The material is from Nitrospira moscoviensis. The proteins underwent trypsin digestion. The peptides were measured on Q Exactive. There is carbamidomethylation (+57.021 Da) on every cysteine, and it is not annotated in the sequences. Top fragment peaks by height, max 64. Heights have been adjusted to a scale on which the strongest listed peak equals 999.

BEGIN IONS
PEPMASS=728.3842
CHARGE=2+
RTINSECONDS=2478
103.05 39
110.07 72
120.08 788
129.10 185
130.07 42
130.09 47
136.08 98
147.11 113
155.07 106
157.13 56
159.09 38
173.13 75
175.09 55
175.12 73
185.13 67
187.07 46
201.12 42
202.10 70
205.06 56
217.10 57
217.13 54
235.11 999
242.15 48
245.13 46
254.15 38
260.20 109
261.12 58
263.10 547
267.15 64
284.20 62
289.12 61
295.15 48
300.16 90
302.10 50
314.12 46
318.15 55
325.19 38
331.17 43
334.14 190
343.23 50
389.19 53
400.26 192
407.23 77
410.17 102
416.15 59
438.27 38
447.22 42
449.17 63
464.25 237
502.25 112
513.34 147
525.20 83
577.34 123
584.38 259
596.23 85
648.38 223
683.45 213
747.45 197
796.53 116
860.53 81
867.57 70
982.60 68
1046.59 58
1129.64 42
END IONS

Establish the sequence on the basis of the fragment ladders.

Precursor m/z 728.3842 at 2+ works out to 1454.754 Da neutral mass.

y ladder, starting at 19.018 for water plus a proton, read from the C-terminus:
y1 147.11: +128.09 = K
y2 260.20: +113.09 = L/I
y3 407.23: +147.03 = M(+15.99)
y4 464.25: +57.02 = G
y5 577.34: +113.09 = L/I
y6 648.38: +71.04 = A
y7 747.45: +99.07 = V
y8 860.53: +113.08 = L/I
y? 1046.59: +186.06 = a gap that may be W, or A + D, or E + G (this step gives no order)
Gap from the last y ion to MH+: 409.17 = an unresolved gap

The b series goes from the N-terminus, and its starting value is a proton (1.007):
b2 263.10: +262.09 = a gap that may be D + F, or M + M (this step gives no order)
b3 410.17: +147.07 = F
b4 525.20: +115.03 = D
b5 596.23: +71.03 = A

Reading, N- to C-terminus: <gap 262.09>FDALVALGM[+15.9949]LK (unresolved stretches are given as masses). Leu and Ile weigh the same, so both are written L.

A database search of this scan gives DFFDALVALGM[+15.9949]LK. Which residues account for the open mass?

- DF: calculated 262.095, observed 262.09
Calculated mass 1454.748 Da; observed 1454.754 Da.

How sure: 99%
Annotation: 120.08 is Imm-F, 129.10 is y1-18, 130.09 is y1-17, 147.11 is y1, 157.13 is internal AL-28, 185.13 is internal AL, 187.07 is internal DA, 205.06 is internal GM[+15.9949], 235.11 is a2, 242.15 is internal ALG, 260.20 is y2, 263.10 is b2, 267.15 is internal FF-28, 284.20 is internal ALV, 295.15 is internal FF, 300.16 is internal DAL, 318.15 is internal LGM[+15.9949], 334.14 is internal FDA, 343.23 is y3-64, 389.19 is internal ALGM[+15.9949], 400.26 is y4-64, 407.23 is y3, 410.17 is b3, 447.22 is y4-17, 464.25 is y4, 513.34 is y5-64, 525.20 is b4, 577.34 is y5, 584.38 is y6-64, 596.23 is b5, 648.38 is y6, 683.45 is y7-64, 747.45 is y7, 796.53 is y8-64, 860.53 is y8, 867.57 is y9-64, 982.60 is y10-64, 1046.59 is y10